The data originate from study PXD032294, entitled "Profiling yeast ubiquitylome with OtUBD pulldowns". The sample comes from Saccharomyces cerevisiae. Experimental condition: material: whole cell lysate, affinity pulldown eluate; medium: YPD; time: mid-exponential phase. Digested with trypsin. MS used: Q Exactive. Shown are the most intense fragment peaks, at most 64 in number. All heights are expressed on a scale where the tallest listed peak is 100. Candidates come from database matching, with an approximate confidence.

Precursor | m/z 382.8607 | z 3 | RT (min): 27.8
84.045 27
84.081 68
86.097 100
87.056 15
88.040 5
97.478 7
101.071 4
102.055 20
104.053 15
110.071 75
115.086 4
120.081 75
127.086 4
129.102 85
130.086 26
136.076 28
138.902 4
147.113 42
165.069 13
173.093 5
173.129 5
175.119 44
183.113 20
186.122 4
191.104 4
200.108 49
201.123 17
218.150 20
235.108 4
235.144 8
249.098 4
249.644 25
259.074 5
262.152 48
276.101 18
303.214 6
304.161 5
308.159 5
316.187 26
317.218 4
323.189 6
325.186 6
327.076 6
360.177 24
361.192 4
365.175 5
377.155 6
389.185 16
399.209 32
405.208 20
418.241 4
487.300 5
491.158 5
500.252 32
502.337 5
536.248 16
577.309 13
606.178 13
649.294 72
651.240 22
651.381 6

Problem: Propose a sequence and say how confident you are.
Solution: FTREDVHSR
Confidence: fairly confident

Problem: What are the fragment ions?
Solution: immonium E-H2O at 84.045 | immonium D at 88.040 | immonium E at 102.055 | immonium H at 110.071 | immonium F at 120.081 | y(1) at 175.119 | y(3)-H2O++ at 191.104 | y(3)++ at 200.108 | y(4)++ at 249.644 | y(2) at 262.152 | y(3) at 399.209 | y(8)++ at 500.252 | b(5) at 649.294

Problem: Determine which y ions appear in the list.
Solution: y1, y2, y3, y4 and y8.

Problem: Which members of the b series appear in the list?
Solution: b5.

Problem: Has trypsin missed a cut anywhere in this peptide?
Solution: 1 altogether: after R3.

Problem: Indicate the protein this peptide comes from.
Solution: Translation machinery-associated protein 20 (TMA20, P89886), residues 5 to 13.